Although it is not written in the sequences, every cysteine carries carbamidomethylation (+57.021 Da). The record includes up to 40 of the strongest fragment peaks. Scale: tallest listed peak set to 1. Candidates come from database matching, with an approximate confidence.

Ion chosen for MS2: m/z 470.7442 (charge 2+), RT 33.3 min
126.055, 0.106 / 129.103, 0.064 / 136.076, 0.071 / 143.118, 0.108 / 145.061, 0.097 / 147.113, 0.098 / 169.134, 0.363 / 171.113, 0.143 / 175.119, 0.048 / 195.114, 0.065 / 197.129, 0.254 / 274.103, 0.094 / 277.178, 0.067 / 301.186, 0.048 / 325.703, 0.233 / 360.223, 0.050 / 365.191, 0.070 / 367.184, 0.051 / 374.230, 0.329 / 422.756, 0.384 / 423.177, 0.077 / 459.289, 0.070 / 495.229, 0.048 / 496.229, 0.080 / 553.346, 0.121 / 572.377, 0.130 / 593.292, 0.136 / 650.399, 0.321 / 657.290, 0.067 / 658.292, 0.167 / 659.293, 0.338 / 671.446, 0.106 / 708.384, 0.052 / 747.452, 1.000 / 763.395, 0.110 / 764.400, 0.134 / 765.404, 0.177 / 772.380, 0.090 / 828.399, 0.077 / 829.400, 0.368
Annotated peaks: {"129.103": "y(1)-H2O", "136.076": "immonium Y", "143.118": "a(2)", "147.113": "y(1)", "171.113": "b(2)", "301.186": "y(3)-CH4SO", "365.191": "y(3)", "593.292": "y(5)-CH4SO", "657.290": "y(5)", "763.395": "y(7)-CH4SO"}
Candidate sequences:
1) LGIYEAM[Oxidation]K (0.90)
Mods: oxidation on M7 | Matched intensity: 14% | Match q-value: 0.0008 | Source protein: Desmoplakin (DSP, P15924) | Position in protein: 2272-2279 | Neutral mass: 939.474 Da | Order not fixed by the main ion series: L1-G2, Y4-E5, A6-M7

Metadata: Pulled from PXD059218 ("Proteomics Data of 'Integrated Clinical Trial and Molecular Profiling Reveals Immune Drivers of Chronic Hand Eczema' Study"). The sample was taken from Homo sapiens. The sample: material: skin. Digestion enzyme: trypsin. Fragmentation was carried out by HCD, with Orbitrap Exploris 480 as the instrument.